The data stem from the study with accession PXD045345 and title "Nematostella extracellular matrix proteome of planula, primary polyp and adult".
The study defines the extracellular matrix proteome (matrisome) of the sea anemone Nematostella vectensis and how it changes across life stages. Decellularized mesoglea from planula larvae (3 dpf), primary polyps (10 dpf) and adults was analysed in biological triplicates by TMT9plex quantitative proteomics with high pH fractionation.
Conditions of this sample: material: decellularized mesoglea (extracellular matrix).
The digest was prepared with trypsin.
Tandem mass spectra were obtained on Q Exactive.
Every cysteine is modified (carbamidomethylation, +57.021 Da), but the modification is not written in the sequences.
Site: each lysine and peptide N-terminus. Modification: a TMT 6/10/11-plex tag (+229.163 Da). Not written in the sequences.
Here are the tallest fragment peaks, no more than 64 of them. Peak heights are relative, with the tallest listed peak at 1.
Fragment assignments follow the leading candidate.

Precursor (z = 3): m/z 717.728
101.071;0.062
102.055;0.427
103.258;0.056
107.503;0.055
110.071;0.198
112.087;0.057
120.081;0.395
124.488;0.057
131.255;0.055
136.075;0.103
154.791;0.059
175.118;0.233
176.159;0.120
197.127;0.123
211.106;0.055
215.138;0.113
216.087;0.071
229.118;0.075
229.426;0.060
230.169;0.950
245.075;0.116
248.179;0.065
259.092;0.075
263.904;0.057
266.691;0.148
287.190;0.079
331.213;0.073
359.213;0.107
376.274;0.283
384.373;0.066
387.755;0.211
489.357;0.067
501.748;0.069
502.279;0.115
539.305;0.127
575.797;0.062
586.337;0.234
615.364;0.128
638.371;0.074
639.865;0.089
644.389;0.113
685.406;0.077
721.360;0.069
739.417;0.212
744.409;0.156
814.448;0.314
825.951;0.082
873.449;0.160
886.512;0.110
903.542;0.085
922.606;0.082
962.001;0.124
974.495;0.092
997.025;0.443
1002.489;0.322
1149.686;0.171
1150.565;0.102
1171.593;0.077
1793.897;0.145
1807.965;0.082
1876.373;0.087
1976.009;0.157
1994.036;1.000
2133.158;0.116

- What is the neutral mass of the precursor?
  Using (m/z − 1.00728) × 3, the mass is 2150.162 Da.

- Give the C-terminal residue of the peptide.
  K (lysine).

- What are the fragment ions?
  y1 +K = 376.274, y2^2 +R = 266.691, y3^2 +E = 331.213, y4^2 +L = 387.755, y5 +E = 903.542, y7 +FV = 1149.686, y8^2 +E = 639.865, b1 +G = 287.190, b3 +SQ = 502.279, b4 +L = 615.364, b5 +E = 744.409, b6 +E = 873.449, b7 +E = 1002.489, y3-NH3 = 644.389, y5-NH3 = 886.512, a7 = 974.495, Imm-Q = 101.071, Imm-E = 102.055, Imm-R-NH3 = 112.087, Imm-F = 120.081, tag ion = 230.169

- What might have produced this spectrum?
  GSQLEEEFVELERK [99%]

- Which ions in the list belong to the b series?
  b1, b3, b4, b5, b6 and b7.

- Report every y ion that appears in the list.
  y1, y2, y3, y4, y5, y7 and y8.